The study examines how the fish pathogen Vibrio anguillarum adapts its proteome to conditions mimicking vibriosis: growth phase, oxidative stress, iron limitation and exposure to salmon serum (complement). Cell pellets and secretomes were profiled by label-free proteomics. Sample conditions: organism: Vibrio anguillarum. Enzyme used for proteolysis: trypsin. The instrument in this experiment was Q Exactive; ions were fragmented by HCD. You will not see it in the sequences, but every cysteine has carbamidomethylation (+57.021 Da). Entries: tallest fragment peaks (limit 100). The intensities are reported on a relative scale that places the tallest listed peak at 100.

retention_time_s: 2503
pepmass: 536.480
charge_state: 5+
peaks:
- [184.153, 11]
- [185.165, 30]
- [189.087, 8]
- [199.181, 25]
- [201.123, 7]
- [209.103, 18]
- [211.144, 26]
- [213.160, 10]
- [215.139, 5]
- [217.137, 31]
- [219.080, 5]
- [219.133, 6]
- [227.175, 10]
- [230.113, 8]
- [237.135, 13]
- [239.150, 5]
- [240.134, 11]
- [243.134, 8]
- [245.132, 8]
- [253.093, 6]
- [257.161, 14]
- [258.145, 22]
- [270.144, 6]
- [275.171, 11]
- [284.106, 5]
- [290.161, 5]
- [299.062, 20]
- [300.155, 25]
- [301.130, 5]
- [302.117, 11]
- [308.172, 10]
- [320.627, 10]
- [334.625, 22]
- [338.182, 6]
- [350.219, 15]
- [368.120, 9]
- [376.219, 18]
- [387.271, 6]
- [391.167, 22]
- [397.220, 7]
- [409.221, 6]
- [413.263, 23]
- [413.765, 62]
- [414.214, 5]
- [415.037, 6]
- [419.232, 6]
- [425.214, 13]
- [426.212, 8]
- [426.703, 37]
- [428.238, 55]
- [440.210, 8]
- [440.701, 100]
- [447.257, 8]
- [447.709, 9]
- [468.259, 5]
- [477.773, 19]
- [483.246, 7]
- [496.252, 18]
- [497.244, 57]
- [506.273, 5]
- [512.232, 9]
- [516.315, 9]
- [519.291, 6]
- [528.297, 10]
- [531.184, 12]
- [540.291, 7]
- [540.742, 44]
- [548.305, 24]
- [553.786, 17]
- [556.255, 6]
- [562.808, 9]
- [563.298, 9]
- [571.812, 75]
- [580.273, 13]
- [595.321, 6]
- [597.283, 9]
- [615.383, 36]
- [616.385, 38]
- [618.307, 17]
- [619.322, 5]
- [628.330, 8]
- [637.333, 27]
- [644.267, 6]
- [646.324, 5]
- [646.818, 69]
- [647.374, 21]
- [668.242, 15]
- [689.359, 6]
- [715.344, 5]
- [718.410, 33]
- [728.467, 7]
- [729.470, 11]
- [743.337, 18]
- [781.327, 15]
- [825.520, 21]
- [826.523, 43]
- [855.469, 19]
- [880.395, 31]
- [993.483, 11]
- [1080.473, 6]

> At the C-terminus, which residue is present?
The residue is lysine (K).

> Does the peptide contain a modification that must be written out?
Yes. What should be reported: deamidation on N5.

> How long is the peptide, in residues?
A total of 24 residues.

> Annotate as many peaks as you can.
y2 (275.171) | y3 (376.219) | y4 (447.257) | y5 (548.305) | y6 (647.374) | y7 (718.410) | y8 (855.469) | y8^2 (428.238) | y9^2 (477.773) | y10^2 (528.297) | y11^2 (571.812) | y12^2 (637.333) | b2 (213.160) | b3 (350.219) | b5 (580.273) | b6 (743.337) | b7 (880.395) | b7^2 (440.701) | b8 (993.483) | b8^2 (497.244) | b9^2 (553.786) | b10^2 (618.307) | b11^2 (646.818) | y2-18 (257.161) | y2-17 (258.145) | y8-18^2 (419.232) | y10-18^2 (519.291) | y11-18^2 (562.808) | y11-17^2 (563.298) | y12-18^2 (628.330) | a2 (185.165) | a6 (715.344) | ST internal (189.087) | II-28 internal (199.181) | TV internal (201.123) | HA internal (209.103) | IE-28 internal (215.139) | LM-28 internal (217.137) | MS internal (219.080) | II internal (227.175) | TQ internal (230.113) | VH internal (237.135) | IE internal (243.134) | LM internal (245.132) | HD internal (253.093) | IEG internal (300.155) | YH internal (301.130) | VHA internal (308.172) | TVH internal (338.182) | HDN[Deamidated] internal (368.120) | TVHA internal (409.221) | YHI internal (414.214) | STVH internal (425.214) | HDN[Deamidated]Y internal (531.184)

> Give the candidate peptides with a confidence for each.
VIHDN[Deamidated]YHIIEGLMSTVHAVTATQK
Estimated confidence: firm

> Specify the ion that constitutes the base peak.
m/z 440.701 is labelled b7^2, which refers to the first 7 residues (VIHDNYH), charge 2+.